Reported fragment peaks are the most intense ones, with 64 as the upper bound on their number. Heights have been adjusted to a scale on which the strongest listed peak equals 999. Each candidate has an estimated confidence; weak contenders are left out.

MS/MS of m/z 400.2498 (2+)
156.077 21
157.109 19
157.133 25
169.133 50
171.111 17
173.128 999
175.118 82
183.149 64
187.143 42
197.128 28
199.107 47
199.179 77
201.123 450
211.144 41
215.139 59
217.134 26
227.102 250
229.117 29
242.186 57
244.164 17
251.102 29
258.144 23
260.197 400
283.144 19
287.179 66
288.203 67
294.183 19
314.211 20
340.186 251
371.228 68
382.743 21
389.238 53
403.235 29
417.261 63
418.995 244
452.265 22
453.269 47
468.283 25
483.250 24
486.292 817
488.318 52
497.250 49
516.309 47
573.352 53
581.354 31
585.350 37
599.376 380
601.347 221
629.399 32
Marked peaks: 173.128 a2, 486.292 y4, 201.123 b2, 260.197 y2, 599.376 y5, 340.186 int(IPE), 227.102 int(PE), 371.228 y3-H2O, 183.149 int(IP-CO), 242.186 y2-H2O, 389.238 y3, 199.107 int(PE-CO), 453.269 int(LIPE), 211.144 int(IP), 468.283 y4-H2O, 314.211 b3
Hits:
1. SLIPELK, fairly high
Modified residues: none
Chemical formula: C37H66N8O11
Monoisotopic mass: 798.4851 Da
Precursor mass error: -0.1 ppm
Explained intensity: 71%
Backbone bonds with an ion: 4 of 6
Protein: Glycine--tRNA ligase beta subunit (glyS, O67898)
Organism: Aquifex aeolicus
Measured neutral mass: 798.485 Da

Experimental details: The sample originates from Aquifex aeolicus. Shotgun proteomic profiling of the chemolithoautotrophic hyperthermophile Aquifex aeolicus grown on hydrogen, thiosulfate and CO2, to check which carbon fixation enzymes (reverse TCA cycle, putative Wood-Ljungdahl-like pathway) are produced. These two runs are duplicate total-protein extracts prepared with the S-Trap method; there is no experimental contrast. Recorded for this sample: strain: VF5; material: cells; medium: SME mineral medium with thiosulfate under H2/CO2; time: late exponential phase; extract: total protein extract (5% SDS), S-Trap digestion. Digest: trypsin. The instrument was Q Exactive, and the fragmentation method was HCD.